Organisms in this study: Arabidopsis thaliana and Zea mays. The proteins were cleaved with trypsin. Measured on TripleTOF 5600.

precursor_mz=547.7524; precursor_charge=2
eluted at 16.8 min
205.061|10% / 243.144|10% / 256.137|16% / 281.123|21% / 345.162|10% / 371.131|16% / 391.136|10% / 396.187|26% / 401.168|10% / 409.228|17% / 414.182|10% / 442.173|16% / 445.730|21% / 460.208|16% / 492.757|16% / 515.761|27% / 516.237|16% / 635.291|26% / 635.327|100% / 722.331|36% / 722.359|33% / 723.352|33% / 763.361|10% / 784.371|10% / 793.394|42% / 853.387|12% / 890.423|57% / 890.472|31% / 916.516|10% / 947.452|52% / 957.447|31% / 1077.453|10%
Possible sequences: {"M[+15.9949]GPASPEYAR": "99%"}
Formula: C46H71N13O16S | Precursor error: +3.7 ppm | Share of listed intensity explained: 51% | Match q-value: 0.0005 | Stretches of unproven order: P6-E7, Y8-R10
Explained peaks: 635.33: y5, 890.42: y8, 947.45: y9, 793.39: y7, 722.36: y6, 515.76: p-CH4SO^2, 445.73: y8^2, 409.23: y3, 256.14: int. PAS, 442.17: b5-H2O, 205.06: b2